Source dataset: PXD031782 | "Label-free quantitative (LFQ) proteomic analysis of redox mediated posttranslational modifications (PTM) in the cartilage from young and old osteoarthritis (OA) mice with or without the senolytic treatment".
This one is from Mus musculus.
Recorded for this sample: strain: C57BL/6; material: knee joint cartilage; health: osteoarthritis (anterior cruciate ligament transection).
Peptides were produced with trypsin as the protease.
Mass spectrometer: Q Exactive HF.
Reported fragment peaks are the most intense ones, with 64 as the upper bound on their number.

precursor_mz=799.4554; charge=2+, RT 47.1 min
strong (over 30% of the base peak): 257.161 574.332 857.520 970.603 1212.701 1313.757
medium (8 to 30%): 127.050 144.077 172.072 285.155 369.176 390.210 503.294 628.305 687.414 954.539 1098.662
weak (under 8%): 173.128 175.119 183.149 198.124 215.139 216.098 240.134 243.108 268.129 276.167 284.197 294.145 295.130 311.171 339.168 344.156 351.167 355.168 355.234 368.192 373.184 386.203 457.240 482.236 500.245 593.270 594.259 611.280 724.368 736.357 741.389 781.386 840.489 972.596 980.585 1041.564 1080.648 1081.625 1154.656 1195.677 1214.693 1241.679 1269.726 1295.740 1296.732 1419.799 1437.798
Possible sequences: {"(cam)-NLTNQLGLLAINTR": 0.60, "another sequence or form": 0.40}
Measured neutral mass: 1596.896 Da
Peak identities: a1 = 144.077 | b1 = 172.072 | y1 = 175.119 | internal LT = 215.139 | internal TN = 216.098 | internal NQ = 243.108 | a2 = 257.161 | b2-NH3 = 268.129 | y2 = 276.167 | internal LGL = 284.197 | b2 = 285.155 | internal TNQ = 344.156 | internal GLLA = 355.234 | b3-H2O = 368.192 | b3-NH3 = 369.176 | y3-NH3 = 373.184 | b3 = 386.203 | y3 = 390.210 | internal LTNQ = 457.240 | b4-H2O = 482.236 | b4 = 500.245 | y4 = 503.294 | y5 = 574.332 | b5-NH3 = 611.280 | b5 = 628.305 | y6 = 687.414 | b6-NH3 = 724.368 | b6 = 741.389 | b7-NH3 = 781.386 | y8-NH3 = 840.489 | y8 = 857.520 | y9 = 970.603 | y10-H2O = 1080.648 | y10 = 1098.662 | y11-NH3 = 1195.677 | y11 = 1212.701 | y12-H2O = 1295.740 | y12-NH3 = 1296.732 | y12 = 1313.757